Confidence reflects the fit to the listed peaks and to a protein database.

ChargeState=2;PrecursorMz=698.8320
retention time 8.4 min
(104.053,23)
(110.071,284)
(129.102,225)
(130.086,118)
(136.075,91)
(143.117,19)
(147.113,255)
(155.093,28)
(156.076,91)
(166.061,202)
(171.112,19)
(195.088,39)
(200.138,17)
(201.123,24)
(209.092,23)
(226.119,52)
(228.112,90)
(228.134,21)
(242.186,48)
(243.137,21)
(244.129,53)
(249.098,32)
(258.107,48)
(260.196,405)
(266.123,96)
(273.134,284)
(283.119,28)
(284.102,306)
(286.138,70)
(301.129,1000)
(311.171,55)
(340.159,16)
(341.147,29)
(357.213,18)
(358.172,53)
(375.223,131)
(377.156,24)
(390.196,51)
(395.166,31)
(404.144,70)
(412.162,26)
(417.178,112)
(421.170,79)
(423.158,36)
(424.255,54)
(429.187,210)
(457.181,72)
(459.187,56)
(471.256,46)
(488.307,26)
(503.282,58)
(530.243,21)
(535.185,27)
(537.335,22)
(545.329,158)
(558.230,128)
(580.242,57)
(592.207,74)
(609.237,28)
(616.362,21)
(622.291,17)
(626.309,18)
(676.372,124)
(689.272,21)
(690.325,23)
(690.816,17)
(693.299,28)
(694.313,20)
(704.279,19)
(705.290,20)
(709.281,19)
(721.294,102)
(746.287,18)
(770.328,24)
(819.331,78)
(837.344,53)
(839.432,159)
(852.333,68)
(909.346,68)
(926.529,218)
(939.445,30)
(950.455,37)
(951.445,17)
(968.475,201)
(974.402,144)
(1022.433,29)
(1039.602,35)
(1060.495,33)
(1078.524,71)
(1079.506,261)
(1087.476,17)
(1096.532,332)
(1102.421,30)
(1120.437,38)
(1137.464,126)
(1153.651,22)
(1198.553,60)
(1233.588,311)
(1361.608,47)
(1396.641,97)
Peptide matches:
1. YHQEYMGLDLK: 0.99
Modifications: none | Formula: C63H93N15O19S | Bond coverage: 10 of 10 | Order not shown by the fragments: none
Explained peaks:
- 301.13: b2
- 260.20: y2
- 1096.53: y9
- 1233.59: y10
- 273.13: a2
- 110.07: immonium H
- 1079.51: y9-NH3
- 147.11: y1
- 129.10: y1-H2O
- 429.19: b3
- 968.48: y8
- 839.43: y7
- 545.33: y5
- 375.22: y3
- 558.23: b4
- 1137.46: b9
- 676.37: y6
- 130.09: y1-NH3
- 417.18: internal-MGLD
- 721.29: b5
- 266.12: internal-HQ
- 136.08: immonium Y
- 421.17: internal-QEY
- 1078.52: y9-H2O
- 286.14: internal-GLD
- 909.35: b7
- 852.33: b6
- 258.11: internal-QE
- 242.19: y2-H2O
- 1120.44: b9-NH3
- 950.46: y8-H2O
- 395.17: internal-HQE
- 1022.43: b8
- 693.30: a5
- 283.12: b2-H2O
- 412.16: b3-NH3
- 488.31: y4
- 377.16: internal-HQE-H2O
- 104.05: immonium M
- 171.11: internal-GL
- 143.12: internal-GL-CO
- 357.21: y3-H2O
- 951.45: y8-NH3

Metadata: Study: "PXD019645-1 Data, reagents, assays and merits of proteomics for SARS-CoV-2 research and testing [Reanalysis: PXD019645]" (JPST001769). Protease: trypsin. Mass spectrometer used: Orbitrap Fusion Lumos.